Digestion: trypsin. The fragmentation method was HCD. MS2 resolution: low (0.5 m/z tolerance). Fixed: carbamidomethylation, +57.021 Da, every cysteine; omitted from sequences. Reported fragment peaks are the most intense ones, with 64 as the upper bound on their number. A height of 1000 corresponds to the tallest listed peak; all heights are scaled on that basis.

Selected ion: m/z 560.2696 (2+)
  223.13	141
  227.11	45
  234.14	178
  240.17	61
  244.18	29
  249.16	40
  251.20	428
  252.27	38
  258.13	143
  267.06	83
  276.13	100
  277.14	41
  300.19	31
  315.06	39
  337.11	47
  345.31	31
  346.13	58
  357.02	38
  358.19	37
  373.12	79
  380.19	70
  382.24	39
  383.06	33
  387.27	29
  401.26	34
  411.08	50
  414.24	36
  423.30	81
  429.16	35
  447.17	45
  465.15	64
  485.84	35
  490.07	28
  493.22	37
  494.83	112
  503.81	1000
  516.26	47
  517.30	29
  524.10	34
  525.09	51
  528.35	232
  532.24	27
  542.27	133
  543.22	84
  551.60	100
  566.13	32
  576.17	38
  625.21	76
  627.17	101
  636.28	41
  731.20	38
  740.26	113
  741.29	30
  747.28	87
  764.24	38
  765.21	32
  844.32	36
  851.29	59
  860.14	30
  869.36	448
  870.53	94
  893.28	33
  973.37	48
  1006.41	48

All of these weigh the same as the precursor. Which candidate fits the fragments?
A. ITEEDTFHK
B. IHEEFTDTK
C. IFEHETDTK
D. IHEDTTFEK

Best fit: D

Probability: 99%
Assignments:
m/z 223.13: a2
m/z 234.14: b2-NH3
m/z 251.20: b2
m/z 258.13: y2-H2O
m/z 276.13: y2
m/z 380.19: b3
m/z 423.30: y3
m/z 494.83: y8-H2O^2+
m/z 503.81: y8^2+
m/z 625.21: y5
m/z 740.26: y6
m/z 741.29: y6 isotope
m/z 844.32: b7
m/z 851.29: y7-H2O
m/z 869.36: y7
m/z 870.53: y7 isotope
m/z 973.37: b8
m/z 1006.41: y8